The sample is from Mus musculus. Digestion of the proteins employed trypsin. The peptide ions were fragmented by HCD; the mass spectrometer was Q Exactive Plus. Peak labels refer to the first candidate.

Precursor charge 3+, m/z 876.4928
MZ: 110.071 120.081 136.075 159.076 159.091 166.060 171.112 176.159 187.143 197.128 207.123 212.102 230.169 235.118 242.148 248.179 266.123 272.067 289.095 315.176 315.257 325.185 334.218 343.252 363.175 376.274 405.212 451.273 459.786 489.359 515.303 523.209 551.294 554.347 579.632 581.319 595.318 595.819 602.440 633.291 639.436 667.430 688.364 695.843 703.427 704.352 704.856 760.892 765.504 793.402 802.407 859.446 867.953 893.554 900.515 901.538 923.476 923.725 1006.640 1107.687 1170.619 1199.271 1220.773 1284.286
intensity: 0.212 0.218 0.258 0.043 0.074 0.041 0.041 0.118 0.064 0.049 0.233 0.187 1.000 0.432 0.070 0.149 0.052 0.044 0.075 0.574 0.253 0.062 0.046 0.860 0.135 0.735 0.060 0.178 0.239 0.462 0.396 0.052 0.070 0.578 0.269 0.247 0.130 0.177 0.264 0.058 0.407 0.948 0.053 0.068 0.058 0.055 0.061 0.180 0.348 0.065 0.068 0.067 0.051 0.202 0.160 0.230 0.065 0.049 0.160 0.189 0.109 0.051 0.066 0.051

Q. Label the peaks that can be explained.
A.
110.071  imm H
136.075  imm Y
159.091  imm W
207.123  int PH-CO
212.102  int PN
230.169  intact tag
235.118  int PH
242.148  int LQ
266.123  int HQ
289.095  int QC[Carbamidomethyl]
315.257  a1+
325.185  int PNI
343.252  b1+
363.175  int PHQ
376.274  y1+
405.212  int LQY
451.273  b6++
489.359  y2+
515.303  b7++
554.347  b3+
595.318  b8++
595.819  b8++ 13C
602.440  y3+
639.436  a4+
667.430  b4+
695.843  b9-NH3++
704.352  b9++
704.856  b9++ 13C
760.892  b10++
765.504  y4+
802.407  b11-H2O++
859.446  b12-NH3++
867.953  b12++
893.554  y5+
901.538  b6+
923.476  b13-NH3++
1006.640  y6+
1107.687  y7+
1220.773  y8+

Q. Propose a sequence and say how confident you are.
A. [TMT6plex]-LPNIPHQC[Carbamidomethyl]W[Dioxidation]LTLQYLLK[TMT6plex] - 0.90

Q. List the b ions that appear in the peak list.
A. b1, b3, b4, b6, b7, b8, b9, b10 and b12.

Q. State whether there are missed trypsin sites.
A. Zero.